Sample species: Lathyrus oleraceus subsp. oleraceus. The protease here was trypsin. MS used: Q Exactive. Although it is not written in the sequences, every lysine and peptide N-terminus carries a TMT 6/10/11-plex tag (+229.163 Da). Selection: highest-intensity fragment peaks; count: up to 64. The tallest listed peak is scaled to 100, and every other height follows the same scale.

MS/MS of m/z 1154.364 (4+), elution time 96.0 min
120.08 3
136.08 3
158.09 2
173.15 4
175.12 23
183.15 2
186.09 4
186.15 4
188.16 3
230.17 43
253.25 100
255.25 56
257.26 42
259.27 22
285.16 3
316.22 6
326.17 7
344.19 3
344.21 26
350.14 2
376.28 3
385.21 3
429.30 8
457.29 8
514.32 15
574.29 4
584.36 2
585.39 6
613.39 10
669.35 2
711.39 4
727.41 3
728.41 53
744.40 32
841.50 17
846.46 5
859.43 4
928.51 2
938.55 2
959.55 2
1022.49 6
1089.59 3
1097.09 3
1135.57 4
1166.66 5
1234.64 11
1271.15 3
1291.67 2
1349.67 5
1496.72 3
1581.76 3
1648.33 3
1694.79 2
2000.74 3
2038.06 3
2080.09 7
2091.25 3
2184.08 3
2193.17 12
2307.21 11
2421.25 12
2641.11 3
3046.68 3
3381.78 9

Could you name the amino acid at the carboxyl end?
Arginine, R.

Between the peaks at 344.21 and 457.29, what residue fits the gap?
The gap comes to 113.08. The residue that fits is leucine or isoleucine (L/I), residue mass 113.08.

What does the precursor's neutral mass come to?
Taking the proton mass 1.00728 off the m/z and then multiplying by 4 gives 4613.427 Da.

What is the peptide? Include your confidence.
1. NLGVDLPIDYTKENFEDLPEKFDVIYDAVGQVDR	0.99

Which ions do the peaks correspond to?
immonium F 120.08, immonium Y 136.08, y1-NH3 158.09, y1 175.12, int GQ 186.09, whole tag 230.17, int VGQ 285.16, a1 316.22, int DLP 326.17, b1 344.21, int YDA 350.14, int LGVD 385.21, a2 429.30, b2 457.29, b3 514.32, y5 574.29, int PEK 584.36, a4 585.39, b4 613.39, b5-NH3 711.39, b5 728.41, y7 744.40, b6 841.50, int PEKFD 846.46, y8 859.43, b7 938.55, y9 1022.49, b15++ 1089.59, y17++ 1097.09, y10 1135.57, b9 1166.66, y11 1234.64, y12 1349.67, y16 2080.09, y17 2193.17, b16 2307.21

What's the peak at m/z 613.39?
Identity of m/z 613.39: b4 - the first 4 residues (NLGV), charge 1+.

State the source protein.
Enoyl reductase (ER) domain-containing protein (KIW84_012628, A0A9D5BI80, Pisum sativum), residues 212 to 245.